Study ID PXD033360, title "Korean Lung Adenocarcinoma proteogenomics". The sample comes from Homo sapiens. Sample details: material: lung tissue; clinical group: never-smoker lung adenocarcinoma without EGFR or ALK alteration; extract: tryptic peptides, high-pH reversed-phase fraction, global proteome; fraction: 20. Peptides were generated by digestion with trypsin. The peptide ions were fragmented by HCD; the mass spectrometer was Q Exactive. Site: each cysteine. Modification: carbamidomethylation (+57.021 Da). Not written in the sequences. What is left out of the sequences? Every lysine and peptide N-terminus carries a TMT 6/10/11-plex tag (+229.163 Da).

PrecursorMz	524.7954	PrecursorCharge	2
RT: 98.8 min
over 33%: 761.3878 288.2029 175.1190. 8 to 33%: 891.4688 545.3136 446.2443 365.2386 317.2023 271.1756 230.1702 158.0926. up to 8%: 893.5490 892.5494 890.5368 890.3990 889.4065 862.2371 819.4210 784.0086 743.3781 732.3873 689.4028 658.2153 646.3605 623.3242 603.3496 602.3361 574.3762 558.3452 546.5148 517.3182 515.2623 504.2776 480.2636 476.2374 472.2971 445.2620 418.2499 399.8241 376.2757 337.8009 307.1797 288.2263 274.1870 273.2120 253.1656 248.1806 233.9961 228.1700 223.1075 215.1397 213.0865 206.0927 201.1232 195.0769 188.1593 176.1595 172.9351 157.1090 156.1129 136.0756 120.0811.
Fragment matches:
ion	m/z
y(1)	175.1190
y(2)	288.2029
y(4)	504.2776
y(5)	603.3496
y(6)	732.3873
b(1)	317.2023
b(2)	446.2443
b(3)	545.3136
b(4)	646.3605
b(5)	761.3878
y(1)-18	157.1090
y(1)-17	158.0926
y(2)-17	271.1756
b(5)-18	743.3781
a(2)	418.2499
a(3)	517.3182
internal-VT	201.1232
whole tag	230.1702
Proposed sequence: SEVTDLR, 0.99
PTMs: only the fixed ones | Chemical formula: C41[13C]4H78N11[15N]O16 | Theoretical neutral mass: 1047.5763 Da | Bond coverage: 6 of 6